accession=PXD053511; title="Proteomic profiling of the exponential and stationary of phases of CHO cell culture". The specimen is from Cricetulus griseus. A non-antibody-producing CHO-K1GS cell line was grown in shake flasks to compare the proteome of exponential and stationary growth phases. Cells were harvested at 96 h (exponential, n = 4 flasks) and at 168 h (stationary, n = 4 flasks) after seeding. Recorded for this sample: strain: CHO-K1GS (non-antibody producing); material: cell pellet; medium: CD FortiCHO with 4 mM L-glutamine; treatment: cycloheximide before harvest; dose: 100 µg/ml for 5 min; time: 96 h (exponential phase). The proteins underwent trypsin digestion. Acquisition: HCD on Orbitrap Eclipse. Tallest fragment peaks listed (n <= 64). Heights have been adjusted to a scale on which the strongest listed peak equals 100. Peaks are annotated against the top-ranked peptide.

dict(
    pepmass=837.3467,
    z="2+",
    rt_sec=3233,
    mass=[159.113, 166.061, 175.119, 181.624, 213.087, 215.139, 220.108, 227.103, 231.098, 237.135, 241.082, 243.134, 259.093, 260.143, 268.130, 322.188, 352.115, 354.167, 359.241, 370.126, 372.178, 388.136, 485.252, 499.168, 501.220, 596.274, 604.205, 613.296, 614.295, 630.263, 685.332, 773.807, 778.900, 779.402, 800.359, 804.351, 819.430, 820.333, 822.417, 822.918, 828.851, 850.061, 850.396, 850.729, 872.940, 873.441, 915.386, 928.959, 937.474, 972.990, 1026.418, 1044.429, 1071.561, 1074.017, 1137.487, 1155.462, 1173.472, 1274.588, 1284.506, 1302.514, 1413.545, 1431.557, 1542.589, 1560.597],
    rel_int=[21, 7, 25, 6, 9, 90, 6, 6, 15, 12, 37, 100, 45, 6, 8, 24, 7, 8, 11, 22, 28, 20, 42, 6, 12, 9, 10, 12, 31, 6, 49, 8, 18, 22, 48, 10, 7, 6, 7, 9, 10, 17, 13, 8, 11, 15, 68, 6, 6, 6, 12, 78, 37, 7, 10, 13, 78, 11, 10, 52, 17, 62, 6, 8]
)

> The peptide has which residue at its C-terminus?
Arginine [R].

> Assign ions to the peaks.
* 175.119 = y1+ +R
* 322.188 = y2+ +F
* 485.252 = y3+ +Y
* 614.295 = y4+ +E
* 685.332 = y5+ +A
* 800.359 = y6+ +D
* 915.386 = y7+ +D
* 1044.429 = y8+ +E
* 1173.472 = y9+ +E
* 1302.514 = y10+ +E
* 1431.557 = y11+ +E
* 1560.597 = y12+ +E
* 243.134 = b2+ +LE
* 372.178 = b3+ +E
* 501.220 = b4+ +E
* 630.263 = b5+ +E
* 1026.418 = y8-H2O+
* 1155.462 = y9-H2O+
* 1284.506 = y10-H2O+
* 1413.545 = y11-H2O+
* 1542.589 = y12-H2O+
* 354.167 = b3-H2O+
* 215.139 = a2+
* 231.098 = int. EE-CO
* 241.082 = int. EE-H2O
* 259.093 = int. EE
* 370.126 = int. EEE-H2O
* 388.136 = int. EEE

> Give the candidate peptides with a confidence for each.
LEEEEEDDAEYFR (confident, 99%)

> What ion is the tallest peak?
The ion observed at m/z 243.134 is b2+. It represents the first 2 residues (LE), charge 1+.

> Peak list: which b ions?
b2, b3, b4 and b5.

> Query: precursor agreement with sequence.
The expected m/z is 837.3443, making the error +2.9 ppm.

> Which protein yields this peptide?
Peter pan homolog (LOC100772531, A0A8C2M7D9), residues 379 to 391 (not unique: other genes encoding it, 1).